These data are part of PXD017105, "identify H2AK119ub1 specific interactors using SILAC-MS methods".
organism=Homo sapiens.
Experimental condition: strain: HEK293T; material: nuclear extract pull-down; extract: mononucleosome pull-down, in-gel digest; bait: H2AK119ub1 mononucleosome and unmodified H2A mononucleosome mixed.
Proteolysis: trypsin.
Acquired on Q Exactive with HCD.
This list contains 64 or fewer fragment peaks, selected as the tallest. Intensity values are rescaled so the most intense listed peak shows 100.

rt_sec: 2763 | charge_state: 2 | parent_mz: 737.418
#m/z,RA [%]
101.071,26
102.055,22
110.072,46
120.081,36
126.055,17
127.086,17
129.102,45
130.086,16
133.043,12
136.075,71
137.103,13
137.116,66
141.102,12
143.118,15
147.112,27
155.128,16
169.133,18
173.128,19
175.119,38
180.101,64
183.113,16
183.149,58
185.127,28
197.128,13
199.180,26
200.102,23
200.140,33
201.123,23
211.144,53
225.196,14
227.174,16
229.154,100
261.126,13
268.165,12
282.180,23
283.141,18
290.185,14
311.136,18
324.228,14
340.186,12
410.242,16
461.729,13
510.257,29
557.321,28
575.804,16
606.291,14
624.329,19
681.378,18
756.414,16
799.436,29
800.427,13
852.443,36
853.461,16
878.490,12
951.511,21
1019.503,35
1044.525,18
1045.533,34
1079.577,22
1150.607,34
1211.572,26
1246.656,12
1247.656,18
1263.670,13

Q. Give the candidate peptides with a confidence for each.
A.
1. LPLAQVSAHPWVR (prob. 0.99)

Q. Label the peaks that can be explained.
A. 101.071 = Imm-Q | 110.072 = Imm-H | 175.119 = y1 | 183.149 = a2 | 211.144 = b2 | 282.180 = internal PLA | 324.228 = b3 | 410.242 = internal PLAQ | 557.321 = y4 | 575.804 = y10(2+) | 852.443 = y7 | 951.511 = y8 | 1079.577 = y9 | 1150.607 = y10 | 1246.656 = y11-NH3 | 1247.656 = y11-NH3 M+1

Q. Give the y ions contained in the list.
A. y1, y4, y7, y8, y9 and y10.